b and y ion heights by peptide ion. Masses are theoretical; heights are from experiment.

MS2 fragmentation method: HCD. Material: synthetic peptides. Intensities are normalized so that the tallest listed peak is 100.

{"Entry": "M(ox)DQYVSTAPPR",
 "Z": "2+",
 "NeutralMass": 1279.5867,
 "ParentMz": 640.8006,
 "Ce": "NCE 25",
 "data": [[175.119, 3, "y1"], [263.070, 18, "b2"], [272.172, 6, "y2"], [369.224, 100, "y3"], [391.128, 37, "b3"], [440.262, 20, "y4"], [509.769, 3, "y9++"], [541.309, 18, "y5"], [554.192, 36, "b4"], [628.341, 99, "y6"], [653.260, 27, "b5"], [727.410, 59, "y7"], [740.292, 4, "b6"], [841.340, 2, "b7"], [890.473, 50, "y8"], [912.377, 14, "b8"], [1018.532, 17, "y9"], [1133.559, 6, "y10"]]}

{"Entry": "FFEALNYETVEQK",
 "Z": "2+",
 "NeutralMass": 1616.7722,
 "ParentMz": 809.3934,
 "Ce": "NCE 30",
 "data": [[147.113, 17, "y1"], [275.171, 17, "y2"], [295.144, 84, "b2"], [404.214, 28, "y3"], [424.187, 54, "b3"], [495.224, 48, "b4"], [503.282, 11, "y4"], [604.330, 27, "y5"], [608.308, 15, "b5"], [662.325, 5, "y11++"], [733.373, 40, "y6"], [735.859, 5, "y12++"], [896.436, 53, "y7"], [1010.479, 100, "y8"], [1123.563, 59, "y9"], [1194.600, 54, "y10"], [1323.643, 51, "y11"]]}

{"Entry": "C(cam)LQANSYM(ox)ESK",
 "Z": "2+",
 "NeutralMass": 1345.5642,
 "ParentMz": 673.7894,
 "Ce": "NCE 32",
 "data": [[147.113, 11, "y1"], [234.145, 29, "y2"], [274.122, 96, "b2"], [363.187, 18, "y3"], [402.181, 83, "b3"], [437.684, 2, "y7++"], [473.218, 15, "b4"], [510.223, 27, "y4"], [537.232, 4, "y9++"], [587.261, 3, "b5"], [593.774, 2, "y10++"], [760.318, 35, "y6"], [874.361, 62, "y7"], [945.398, 100, "y8"], [1073.457, 72, "y9"], [1186.541, 6, "y10"]]}

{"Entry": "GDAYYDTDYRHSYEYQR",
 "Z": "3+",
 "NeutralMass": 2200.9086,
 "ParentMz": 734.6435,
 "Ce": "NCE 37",
 "data": [[173.056, 18, "b2"], [175.119, 19, "y1"], [244.093, 28, "b3"], [303.178, 2, "y2"], [407.156, 2, "b4"], [466.241, 14, "y3"], [491.723, 3, "y7++"], [569.773, 4, "y8++"], [595.283, 4, "y4"], [651.305, 100, "y9++"], [708.818, 5, "y10++"], [758.347, 6, "y5"], [759.342, 32, "y11++"], [816.856, 26, "y12++"], [845.379, 13, "y6"], [898.387, 37, "y13++"], [950.376, 1, "b15++"], [979.919, 12, "y14++"], [982.438, 20, "y7"], [1015.437, 3, "y15++"], [1416.629, 1, "y10"]]}